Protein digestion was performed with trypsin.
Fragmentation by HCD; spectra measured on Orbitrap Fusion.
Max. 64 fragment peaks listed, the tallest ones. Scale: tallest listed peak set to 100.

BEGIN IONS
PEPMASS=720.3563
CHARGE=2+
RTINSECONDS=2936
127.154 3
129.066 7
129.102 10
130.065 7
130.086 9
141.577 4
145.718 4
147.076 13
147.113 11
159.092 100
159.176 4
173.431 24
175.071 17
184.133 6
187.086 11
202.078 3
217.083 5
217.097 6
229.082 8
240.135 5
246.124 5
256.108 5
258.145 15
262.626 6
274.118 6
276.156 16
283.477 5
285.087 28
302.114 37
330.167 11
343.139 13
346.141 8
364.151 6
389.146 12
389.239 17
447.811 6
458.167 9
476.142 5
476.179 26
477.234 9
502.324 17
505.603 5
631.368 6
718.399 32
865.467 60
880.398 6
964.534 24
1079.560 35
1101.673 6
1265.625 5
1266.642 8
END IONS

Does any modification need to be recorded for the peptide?
No.

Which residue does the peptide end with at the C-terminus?
Lysine (K).

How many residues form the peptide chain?
12 residues.

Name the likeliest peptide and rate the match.
* SSWDVFSEILEK, probability 0.99

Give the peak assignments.
- immonium W, 159.09
- y7, 865.47
- internal WD, 302.11
- y9, 1079.56
- y6, 718.40
- b4, 476.18
- y8, 964.53
- b2, 175.07
- y4, 502.32
- y3, 389.24
- y2, 276.16
- y2-H2O, 258.15
- a2, 147.08
- b3-H2O, 343.14
- internal SWD, 389.15
- y1, 147.11
- internal SEI, 330.17
- y1-H2O, 129.10
- b4-H2O, 458.17
- internal FSEI, 477.23
- y1-NH3, 130.09
- internal FSE-H2O, 346.14
- y5, 631.37
- internal FSE, 364.15
- internal SW, 274.12
- internal SE, 217.08
- internal SW-CO, 246.12
- internal SW-H2O, 256.11

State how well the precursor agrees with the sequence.
Referenced to the computed m/z of 720.3563, the error is 0.0 ppm.